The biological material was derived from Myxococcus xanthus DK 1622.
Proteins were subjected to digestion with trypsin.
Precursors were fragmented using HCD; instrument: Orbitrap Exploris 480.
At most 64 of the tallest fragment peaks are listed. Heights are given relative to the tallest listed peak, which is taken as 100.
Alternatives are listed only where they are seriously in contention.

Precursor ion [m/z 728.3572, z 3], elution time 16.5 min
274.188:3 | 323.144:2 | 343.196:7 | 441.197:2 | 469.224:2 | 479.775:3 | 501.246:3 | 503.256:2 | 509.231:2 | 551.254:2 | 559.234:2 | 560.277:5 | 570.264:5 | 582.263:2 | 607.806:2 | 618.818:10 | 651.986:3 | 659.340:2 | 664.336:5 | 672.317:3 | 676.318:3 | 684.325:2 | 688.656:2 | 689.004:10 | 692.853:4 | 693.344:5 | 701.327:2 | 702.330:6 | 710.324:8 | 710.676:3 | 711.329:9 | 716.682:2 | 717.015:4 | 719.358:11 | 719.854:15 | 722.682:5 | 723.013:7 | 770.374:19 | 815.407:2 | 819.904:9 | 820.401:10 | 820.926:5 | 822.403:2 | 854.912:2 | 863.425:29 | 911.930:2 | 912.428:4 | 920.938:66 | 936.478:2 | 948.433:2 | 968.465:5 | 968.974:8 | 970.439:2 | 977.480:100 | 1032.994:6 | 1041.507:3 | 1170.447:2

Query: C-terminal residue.
That is arginine (R).

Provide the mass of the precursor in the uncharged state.
2182.050 Da; that is (m/z − 1.00728) times 3.

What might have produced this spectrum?
TQIDSVTSDYDREKLQER
Estimated confidence: very strong

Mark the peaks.
b3 343.196 | b4-NH3 441.197 | y7^2 479.775 | y9^2 618.818 | y16^3 651.986 | y11-NH3^2 711.329 | y11^2 719.854 | prec-NH3^3 722.682 | prec-NH3^3 isotope 723.013 | y12^2 770.374 | y13^2 819.904 | y13^2 isotope 820.401 | y14-NH3^2 854.912 | y14^2 863.425 | y15-H2O^2 911.930 | y15-NH3^2 912.428 | y15^2 920.938 | y16-H2O^2 968.465 | y16-NH3^2 968.974 | y16^2 977.480 | y17-NH3^2 1032.994 | y17^2 1041.507